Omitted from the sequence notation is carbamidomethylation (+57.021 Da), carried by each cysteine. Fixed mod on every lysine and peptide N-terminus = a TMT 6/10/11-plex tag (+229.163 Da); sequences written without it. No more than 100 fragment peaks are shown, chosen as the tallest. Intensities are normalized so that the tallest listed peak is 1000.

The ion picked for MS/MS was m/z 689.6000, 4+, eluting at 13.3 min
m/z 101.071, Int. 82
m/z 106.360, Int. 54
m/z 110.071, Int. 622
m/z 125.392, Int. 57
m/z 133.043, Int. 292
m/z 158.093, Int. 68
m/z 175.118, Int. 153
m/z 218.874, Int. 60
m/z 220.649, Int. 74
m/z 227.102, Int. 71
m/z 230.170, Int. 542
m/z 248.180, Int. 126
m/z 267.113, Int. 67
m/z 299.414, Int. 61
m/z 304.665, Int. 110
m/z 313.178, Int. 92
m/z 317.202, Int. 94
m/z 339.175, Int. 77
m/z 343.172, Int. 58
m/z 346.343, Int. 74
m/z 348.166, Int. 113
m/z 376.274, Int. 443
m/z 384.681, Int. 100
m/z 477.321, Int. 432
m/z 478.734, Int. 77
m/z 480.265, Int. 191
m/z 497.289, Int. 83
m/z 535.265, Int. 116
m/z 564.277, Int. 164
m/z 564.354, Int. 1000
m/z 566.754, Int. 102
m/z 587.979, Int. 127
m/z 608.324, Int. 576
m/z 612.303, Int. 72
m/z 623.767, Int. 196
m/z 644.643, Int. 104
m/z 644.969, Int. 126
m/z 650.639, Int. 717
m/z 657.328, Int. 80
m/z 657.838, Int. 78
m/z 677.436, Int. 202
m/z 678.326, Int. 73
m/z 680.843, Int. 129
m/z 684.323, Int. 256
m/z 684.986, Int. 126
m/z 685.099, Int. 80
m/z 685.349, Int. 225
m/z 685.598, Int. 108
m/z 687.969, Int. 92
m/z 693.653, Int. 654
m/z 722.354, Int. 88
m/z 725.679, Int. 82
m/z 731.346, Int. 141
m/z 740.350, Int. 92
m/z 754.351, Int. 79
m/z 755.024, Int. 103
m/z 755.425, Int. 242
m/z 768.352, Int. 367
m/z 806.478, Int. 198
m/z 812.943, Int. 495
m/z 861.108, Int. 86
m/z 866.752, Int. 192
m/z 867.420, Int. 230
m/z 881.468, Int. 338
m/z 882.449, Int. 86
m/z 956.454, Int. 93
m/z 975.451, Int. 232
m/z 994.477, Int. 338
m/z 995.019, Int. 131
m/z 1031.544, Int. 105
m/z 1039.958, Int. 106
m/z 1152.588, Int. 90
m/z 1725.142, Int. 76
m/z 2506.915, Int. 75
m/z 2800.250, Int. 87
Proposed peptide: SYQCPEHDKSSGDELSTK
Assignment confidence: confident, 99%
Other candidates: none close
Modifications: only the fixed ones | Chemical formula: C108[13C]12H190N27[15N]3O41S | Precursor error: -1.1 ppm | Share of listed intensity explained: 67% | Bond coverage: 15 of 17 | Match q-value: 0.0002 | From protein: C2H2-type domain-containing protein (LOC101749138, A0A8V1A2Z5) | Location: 662-679 | Organism: Gallus gallus | Observed mass: 2754.371 Da | Order not fixed by the main ion series: P5-E6, S11-G12
Ions assigned: y3 at 564.354 | b13 3+ at 650.639 | b14 3+ at 693.653 | immonium H at 110.071 | b3 at 608.324 | whole tag at 230.170 | y11 2+ at 812.943 | y1 at 376.274 | y2 at 477.321 | b4 at 768.352 | y12 2+ at 881.468 | immonium C(cam) at 133.043 | y10 2+ at 755.425 | b13 2+ at 975.451 | p-NH3 4+ at 685.349 | y4 at 677.436 | y5 at 806.478 | b8 2+ at 623.767 | b2 at 480.265 | b10 3+ at 564.277 | b15 3+ at 731.346 | y12 3+ at 587.979 | b9 3+ at 535.265 | p-NH3 4+ M+1 at 685.598 | b14 2+ at 1039.958 | b1 at 317.202 | y9 at 1152.588 | immonium Q at 101.071 | p-H2O 4+ at 685.099 | b12 3+ at 612.303 | PE internal at 227.102

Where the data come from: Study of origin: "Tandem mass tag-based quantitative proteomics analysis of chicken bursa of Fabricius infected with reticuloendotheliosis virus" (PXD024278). The sample derives from Gallus gallus. Recorded for this sample: strain: specific-pathogen-free chicken; material: bursa of Fabricius; fraction: 5. The peptides result from digestion with trypsin. Instrument: Q Exactive Plus, HCD.